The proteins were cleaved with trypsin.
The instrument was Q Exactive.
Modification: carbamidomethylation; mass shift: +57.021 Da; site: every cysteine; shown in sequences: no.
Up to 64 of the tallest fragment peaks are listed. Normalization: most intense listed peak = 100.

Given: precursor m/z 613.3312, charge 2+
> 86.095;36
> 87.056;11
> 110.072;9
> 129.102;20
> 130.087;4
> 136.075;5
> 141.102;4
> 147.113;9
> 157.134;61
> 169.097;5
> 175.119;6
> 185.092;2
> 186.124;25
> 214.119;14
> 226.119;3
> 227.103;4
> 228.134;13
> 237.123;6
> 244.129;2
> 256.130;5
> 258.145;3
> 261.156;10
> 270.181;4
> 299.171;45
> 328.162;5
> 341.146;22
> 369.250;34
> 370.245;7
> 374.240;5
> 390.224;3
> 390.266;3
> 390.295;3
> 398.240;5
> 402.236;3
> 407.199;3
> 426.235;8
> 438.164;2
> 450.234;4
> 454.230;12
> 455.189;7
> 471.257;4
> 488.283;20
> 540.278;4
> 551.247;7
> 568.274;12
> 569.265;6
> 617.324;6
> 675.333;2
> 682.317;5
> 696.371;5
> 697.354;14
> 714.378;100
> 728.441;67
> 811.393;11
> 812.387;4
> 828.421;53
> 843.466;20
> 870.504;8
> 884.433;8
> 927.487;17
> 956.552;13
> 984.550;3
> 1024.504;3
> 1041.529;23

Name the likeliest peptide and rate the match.
- AINVNPENLNK, 0.99

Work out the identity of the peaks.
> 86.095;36 imm. L/I
> 87.056;11 imm. N
> 110.072;9 unassigned
> 129.102;20 y(1)-H2O
> 130.087;4 y(1)-NH3
> 136.075;5 unassigned
> 141.102;4 unassigned
> 147.113;9 y(1)
> 157.134;61 a(2)
> 169.097;5 unassigned
> 175.119;6 unassigned
> 185.092;2 unassigned
> 186.124;25 internal NV-CO
> 214.119;14 internal NV
> 226.119;3 unassigned
> 227.103;4 internal PE
> 228.134;13 internal IN
> 237.123;6 unassigned
> 244.129;2 y(2)-NH3
> 256.130;5 unassigned
> 258.145;3 unassigned
> 261.156;10 y(2)
> 270.181;4 unassigned
> 299.171;45 b(3)
> 328.162;5 internal NVN
> 341.146;22 internal NPE
> 369.250;34 unassigned
> 370.245;7 a(4)
> 374.240;5 y(3)
> 390.224;3 unassigned
> 390.266;3 unassigned
> 390.295;3 unassigned
> 398.240;5 b(4)
> 402.236;3 unassigned
> 407.199;3 unassigned
> 426.235;8 unassigned
> 438.164;2 unassigned
> 450.234;4 unassigned
> 454.230;12 internal PENL
> 455.189;7 internal NPEN
> 471.257;4 y(4)-NH3
> 488.283;20 y(4)
> 540.278;4 unassigned
> 551.247;7 unassigned
> 568.274;12 internal PENLN
> 569.265;6 unassigned
> 617.324;6 y(5)
> 675.333;2 unassigned
> 682.317;5 unassigned
> 696.371;5 y(6)-H2O
> 697.354;14 y(6)-NH3
> 714.378;100 y(6)
> 728.441;67 unassigned
> 811.393;11 y(7)-NH3
> 812.387;4 unassigned
> 828.421;53 y(7)
> 843.466;20 unassigned
> 870.504;8 unassigned
> 884.433;8 unassigned
> 927.487;17 y(8)
> 956.552;13 unassigned
> 984.550;3 unassigned
> 1024.504;3 y(9)-NH3
> 1041.529;23 y(9)

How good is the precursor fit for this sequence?
Taking 613.3304 as the calculated m/z, the error equals +1.3 ppm.

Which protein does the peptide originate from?
Urocanate reductase (FUT82_04145, A0A0B7GRK1, Treponema phagedenis), residues 478 to 488.